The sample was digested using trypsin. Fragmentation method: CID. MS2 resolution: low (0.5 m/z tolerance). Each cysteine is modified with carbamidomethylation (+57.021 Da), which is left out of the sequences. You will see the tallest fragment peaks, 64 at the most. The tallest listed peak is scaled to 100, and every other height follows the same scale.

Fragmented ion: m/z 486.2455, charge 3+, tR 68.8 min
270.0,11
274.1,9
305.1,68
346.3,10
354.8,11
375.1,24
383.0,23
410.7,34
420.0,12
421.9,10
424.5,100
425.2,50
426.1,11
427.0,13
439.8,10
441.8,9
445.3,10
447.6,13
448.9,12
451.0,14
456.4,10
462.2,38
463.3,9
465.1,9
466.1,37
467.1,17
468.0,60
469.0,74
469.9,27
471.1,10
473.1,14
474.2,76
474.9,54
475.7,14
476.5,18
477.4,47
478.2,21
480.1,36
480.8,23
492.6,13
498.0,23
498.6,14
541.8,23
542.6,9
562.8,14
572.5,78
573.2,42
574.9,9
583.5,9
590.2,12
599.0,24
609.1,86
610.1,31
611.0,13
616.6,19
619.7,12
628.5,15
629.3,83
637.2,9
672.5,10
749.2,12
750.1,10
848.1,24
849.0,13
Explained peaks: 274.1 y2 +VR, 462.2 y4 +ST, 609.1 y5 +F, 305.1 y5++, 354.8 y6++ +V, 383.0 y7++ +G, 447.6 y8++ +E, 619.7 y11++ +SWA, 749.2 b7, 848.1 b8 +V, 424.5 b8++, 541.8 b10++ +FS, 375.1 y3 or b7++, 480.1 precursor-H2O+++, 463.3 y4 13C, 610.1 y5 13C, 849.0 b8 13C
Best hit: FASWAEGVFSTVR
How sure: secure, 99%
PTMs: none; Formula: C68H97N17O19; Error: +0.0 ppm; Intensity explained: 32%; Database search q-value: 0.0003; Order taken from the database: F1-A2, S3-A5, V12-R13